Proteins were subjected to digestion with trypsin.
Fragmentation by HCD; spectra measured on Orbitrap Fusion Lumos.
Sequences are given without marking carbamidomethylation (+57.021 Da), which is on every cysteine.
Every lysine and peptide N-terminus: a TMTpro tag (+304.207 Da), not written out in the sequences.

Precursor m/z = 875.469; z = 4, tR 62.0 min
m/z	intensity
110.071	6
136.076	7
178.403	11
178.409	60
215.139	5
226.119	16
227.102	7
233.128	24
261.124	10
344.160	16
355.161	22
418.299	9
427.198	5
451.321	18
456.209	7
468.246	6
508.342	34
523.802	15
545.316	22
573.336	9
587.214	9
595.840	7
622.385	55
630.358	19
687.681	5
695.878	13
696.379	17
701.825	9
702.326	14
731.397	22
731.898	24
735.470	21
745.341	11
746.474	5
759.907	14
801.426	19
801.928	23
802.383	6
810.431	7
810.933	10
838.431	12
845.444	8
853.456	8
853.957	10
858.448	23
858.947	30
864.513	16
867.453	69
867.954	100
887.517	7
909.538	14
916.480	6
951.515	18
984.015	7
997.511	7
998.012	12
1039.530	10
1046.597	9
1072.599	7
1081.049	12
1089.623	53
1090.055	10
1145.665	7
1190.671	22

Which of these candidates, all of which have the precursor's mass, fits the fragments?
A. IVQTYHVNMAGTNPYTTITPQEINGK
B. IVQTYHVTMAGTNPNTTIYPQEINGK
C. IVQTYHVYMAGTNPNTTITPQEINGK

Answer: A

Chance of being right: 0.99
Identified fragments:
  110.071 imm H
  136.076 imm Y
  215.139 int TI
  226.119 int PQ
  233.128 int PY-CO
  261.124 int PY
  355.161 int PQE
  418.299 b(1)
  451.321 y(1)
  456.209 int TPQE
  468.246 int PQEI
  508.342 y(2)
  523.802 b(6)(2+)
  545.316 y(7)(2+)
  573.336 b(7)(2+)
  595.840 y(8)(2+)
  622.385 y(3)
  630.358 b(8)(2+)
  695.878 b(9)(2+)
  696.379 b(9)(2+)+i
  731.397 b(10)(2+)
  731.898 b(10)(2+)+i
  735.470 y(4)
  746.474 b(4)
  759.907 b(11)(2+)
  801.426 b(12)-H2O(2+)
  801.928 b(12)-H2O(2+)+i
  810.431 b(12)(2+)
  810.933 b(12)(2+)+i
  858.448 b(13)-H2O(2+)
  858.947 b(13)-NH3(2+)
  864.513 y(5)
  867.453 b(13)(2+)
  867.954 b(13)(2+)+i
  909.538 b(5)
  997.511 b(15)(2+)
  998.012 b(15)(2+)+i
  1039.530 b(16)-NH3(2+)
  1046.597 b(6)
  1072.599 y(7)-NH3
  1089.623 y(7)
  1090.055 b(17)-NH3(2+)
  1145.665 b(7)
  1190.671 y(8)